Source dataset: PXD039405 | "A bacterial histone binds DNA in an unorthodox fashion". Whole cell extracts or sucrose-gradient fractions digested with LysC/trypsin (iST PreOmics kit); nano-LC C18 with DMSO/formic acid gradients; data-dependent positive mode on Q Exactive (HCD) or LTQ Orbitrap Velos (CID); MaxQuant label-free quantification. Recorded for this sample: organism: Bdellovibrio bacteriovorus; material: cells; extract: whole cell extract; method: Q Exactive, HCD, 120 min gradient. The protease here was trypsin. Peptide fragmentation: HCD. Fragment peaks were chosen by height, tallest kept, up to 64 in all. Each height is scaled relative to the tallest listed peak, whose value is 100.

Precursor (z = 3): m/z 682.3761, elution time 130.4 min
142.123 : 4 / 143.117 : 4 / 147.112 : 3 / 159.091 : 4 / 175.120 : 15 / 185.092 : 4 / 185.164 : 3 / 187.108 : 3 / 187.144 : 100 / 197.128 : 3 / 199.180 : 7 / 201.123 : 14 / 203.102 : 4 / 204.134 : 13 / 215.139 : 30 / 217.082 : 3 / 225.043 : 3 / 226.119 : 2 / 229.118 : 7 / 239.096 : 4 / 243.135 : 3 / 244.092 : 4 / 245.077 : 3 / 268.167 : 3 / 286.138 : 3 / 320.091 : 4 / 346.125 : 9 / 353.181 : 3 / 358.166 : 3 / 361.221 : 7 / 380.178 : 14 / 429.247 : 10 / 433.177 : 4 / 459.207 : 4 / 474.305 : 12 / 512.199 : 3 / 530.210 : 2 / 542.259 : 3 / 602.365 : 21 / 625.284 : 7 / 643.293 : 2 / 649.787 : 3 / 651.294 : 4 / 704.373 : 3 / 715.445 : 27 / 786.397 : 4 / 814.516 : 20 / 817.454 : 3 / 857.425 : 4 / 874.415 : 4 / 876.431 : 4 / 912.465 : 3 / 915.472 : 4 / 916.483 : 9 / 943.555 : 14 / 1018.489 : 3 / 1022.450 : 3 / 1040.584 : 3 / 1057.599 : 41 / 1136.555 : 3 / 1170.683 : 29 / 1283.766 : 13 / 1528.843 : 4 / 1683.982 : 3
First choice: TITTTDELLNEVIQLK(cm)R
P(correct): 0.75
Neutral mass: 2044.106 Da
Identified fragments:
  175.120 y1
  361.221 y2
  474.305 y3
  602.365 y4
  715.445 y5
  814.516 y6
  943.555 y7
  1057.599 y8
  1170.683 y9
  1283.766 y10
  215.139 b2
  197.128 b2-H2O
  857.425 b8-H2O
  187.144 a2
  185.092 internal TT-H2O
  201.123 internal EV-CO
  203.102 internal TT
  217.082 internal TD
  229.118 internal EV
  243.135 internal EL
  244.092 internal NE
  245.077 internal DE
  346.125 internal TDE
  459.207 internal TDEL